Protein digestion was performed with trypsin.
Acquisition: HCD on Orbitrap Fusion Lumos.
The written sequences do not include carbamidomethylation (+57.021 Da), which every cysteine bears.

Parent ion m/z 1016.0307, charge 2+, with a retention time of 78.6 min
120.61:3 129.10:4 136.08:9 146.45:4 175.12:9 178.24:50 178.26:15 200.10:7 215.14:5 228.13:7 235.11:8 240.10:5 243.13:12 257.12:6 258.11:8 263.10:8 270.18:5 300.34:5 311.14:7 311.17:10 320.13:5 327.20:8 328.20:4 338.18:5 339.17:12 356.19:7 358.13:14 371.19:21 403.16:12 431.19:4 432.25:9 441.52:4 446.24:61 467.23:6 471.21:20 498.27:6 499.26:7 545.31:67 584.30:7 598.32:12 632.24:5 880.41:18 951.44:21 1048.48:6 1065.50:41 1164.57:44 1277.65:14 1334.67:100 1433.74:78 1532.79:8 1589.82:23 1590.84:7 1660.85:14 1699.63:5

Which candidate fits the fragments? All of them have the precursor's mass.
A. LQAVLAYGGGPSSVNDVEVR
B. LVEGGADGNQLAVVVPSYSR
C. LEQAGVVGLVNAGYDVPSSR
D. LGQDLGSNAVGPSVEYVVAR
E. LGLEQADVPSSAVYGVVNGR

C. The b and y ion matches total 1 for A, 1 for B, 17 for C, 2 for D and 1 for E.

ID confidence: 99%
Peak assignments:
- 136.08: immonium Y
- 175.12: y1
- 200.10: internal QA
- 215.14: a2
- 228.13: internal AGV
- 240.10: internal EQ-H2O
- 243.13: b2
- 257.12: internal QAG
- 258.11: internal EQ
- 270.18: internal VGL
- 327.20: internal LVN
- 356.19: internal QAGV
- 371.19: b3
- 446.24: y4
- 499.26: b5
- 545.31: y5
- 598.32: b6
- 880.41: y8
- 951.44: y9
- 1048.48: y10-NH3
- 1065.50: y10
- 1164.57: y11
- 1277.65: y12
- 1334.67: y13
- 1433.74: y14
- 1532.79: y15
- 1589.82: y16
- 1660.85: y17